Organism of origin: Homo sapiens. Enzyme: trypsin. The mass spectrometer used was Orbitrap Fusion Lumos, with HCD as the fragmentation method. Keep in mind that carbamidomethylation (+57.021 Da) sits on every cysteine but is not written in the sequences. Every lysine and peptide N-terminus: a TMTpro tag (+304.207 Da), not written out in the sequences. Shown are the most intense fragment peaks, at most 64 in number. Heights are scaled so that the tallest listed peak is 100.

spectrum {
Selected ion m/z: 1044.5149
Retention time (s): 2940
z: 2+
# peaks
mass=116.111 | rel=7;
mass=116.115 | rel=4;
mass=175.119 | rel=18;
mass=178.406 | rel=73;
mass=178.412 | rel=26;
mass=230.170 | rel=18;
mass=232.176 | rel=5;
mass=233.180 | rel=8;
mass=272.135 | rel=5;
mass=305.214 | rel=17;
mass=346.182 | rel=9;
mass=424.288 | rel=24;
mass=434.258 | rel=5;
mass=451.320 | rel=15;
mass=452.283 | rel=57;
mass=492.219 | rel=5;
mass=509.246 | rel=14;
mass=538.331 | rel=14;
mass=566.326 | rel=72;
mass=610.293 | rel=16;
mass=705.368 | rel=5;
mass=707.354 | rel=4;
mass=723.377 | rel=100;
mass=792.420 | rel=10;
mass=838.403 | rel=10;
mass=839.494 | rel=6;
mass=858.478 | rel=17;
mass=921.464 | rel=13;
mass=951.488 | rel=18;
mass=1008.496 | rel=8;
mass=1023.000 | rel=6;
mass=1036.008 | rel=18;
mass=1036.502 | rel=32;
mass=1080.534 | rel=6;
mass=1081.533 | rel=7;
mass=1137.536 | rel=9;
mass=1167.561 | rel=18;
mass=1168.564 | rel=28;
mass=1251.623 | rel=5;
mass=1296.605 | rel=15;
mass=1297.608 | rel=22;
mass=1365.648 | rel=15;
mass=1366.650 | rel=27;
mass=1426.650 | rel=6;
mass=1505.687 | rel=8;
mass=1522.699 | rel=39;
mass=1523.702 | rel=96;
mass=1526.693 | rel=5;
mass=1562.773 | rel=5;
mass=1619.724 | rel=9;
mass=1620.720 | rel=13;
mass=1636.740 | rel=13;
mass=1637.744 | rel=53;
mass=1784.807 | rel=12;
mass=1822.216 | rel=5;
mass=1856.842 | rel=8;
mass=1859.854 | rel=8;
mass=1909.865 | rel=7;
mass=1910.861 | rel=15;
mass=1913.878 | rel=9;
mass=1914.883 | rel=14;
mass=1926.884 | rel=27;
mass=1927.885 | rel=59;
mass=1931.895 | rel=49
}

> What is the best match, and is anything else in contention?
FNPEESELDLTYGNR
Assignment confidence: very high

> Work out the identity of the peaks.
175.119 (y1); 272.135 (y2-NH3); 305.214 (cleaved tag); 346.182 (y3); 424.288 (a1); 452.283 (b1); 492.219 (y4-NH3); 509.246 (y4); 538.331 (a2); 566.326 (b2); 610.293 (y5); 705.368 (y6-H2O); 723.377 (y6); 792.420 (b4); 838.403 (y7); 921.464 (b5); 951.488 (y8); 1008.496 (b6); 1036.008 (prec-NH3++); 1036.502 (prec-NH3++ isotope); 1080.534 (y9); 1081.533 (y9 isotope); 1137.536 (b7); 1167.561 (y10); 1296.605 (y11); 1297.608 (y11 isotope); 1365.648 (b9); 1522.699 (y13); 1619.724 (y14-NH3); 1620.720 (y14-NH3 isotope); 1636.740 (y14)

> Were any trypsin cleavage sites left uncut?
The peptide contains none.

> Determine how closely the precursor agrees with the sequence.
Since the calculated m/z is 1044.5139, the error works out to +1.0 ppm.